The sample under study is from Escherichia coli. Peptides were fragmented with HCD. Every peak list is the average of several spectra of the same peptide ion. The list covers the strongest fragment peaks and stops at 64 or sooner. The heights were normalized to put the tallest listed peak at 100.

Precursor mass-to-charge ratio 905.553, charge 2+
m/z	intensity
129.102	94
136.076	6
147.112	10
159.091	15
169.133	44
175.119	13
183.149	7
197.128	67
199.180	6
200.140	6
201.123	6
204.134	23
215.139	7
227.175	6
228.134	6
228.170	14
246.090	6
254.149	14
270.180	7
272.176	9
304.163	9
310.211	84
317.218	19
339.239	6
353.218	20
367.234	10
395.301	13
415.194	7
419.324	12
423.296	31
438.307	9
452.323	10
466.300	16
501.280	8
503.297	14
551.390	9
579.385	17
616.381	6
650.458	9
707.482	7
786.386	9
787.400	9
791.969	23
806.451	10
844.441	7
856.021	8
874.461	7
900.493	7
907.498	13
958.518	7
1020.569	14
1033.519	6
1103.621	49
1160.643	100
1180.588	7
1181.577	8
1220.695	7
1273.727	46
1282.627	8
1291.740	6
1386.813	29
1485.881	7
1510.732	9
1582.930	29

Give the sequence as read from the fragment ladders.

Precursor: m/z 905.553; charge: 2+; neutral mass: 1809.091 Da.

y series, C-terminal end first, starting from the mass of water plus a proton (19.018):
y1 147.112: +128.094 = K
y2 204.134: +57.022 = G
y3 317.218: +113.084 = L/I
y4 503.297: +186.079 = W
y5 616.381: +113.084 = L/I
y6 806.451: +190.070 = W(+3.99)
y7 907.498: +101.047 = T
y9 1103.621: +196.123 = possibly P + V
y10 1160.643: +57.022 = G
y11 1273.727: +113.084 = L/I
y12 1386.813: +113.086 = L/I
y13 1485.881: +99.068 = V
y14 1582.930: +97.049 = P
Last y -> MH+ (whole peptide): 227.17 = possibly K + V

Start at 1.007 (a proton) and follow the b series from the N-terminus:
b2 228.170: +227.163 = possibly K + V
b? 650.458: +422.288 = a gap (residues unknown)
b? 707.482: +57.024 = G

Putting the steps together: <227.163>PVLLG<196.123>TW[+3.9949]LWLGK. This is not a full sequence. L = Leu or Ile.

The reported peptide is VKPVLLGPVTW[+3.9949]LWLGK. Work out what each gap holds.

- VK: calculated 227.163, observed 227.163
- PV: calculated 196.121, observed 196.123
The whole peptide comes to 1809.092 Da, against 1809.091 measured.

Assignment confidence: 0.99
Peak annotations:
* 129.10 = y1-H2O
* 147.11 = y1
* 159.09 = imm. W
* 204.13 = y2
* 228.17 = b2
* 254.15 = internal GPV
* 310.21 = internal PVL
* 317.22 = y3
* 367.23 = internal LGPV
* 423.30 = internal PVLL
* 438.31 = internal KPVL
* 503.30 = y4
* 616.38 = y5
* 650.46 = b6
* 707.48 = b7
* 791.97 = y14++
* 806.45 = y6
* 856.02 = y15++
* 907.50 = y7
* 1103.62 = y9
* 1160.64 = y10
* 1273.73 = y11
* 1386.81 = y12
* 1485.88 = y13
* 1582.93 = y14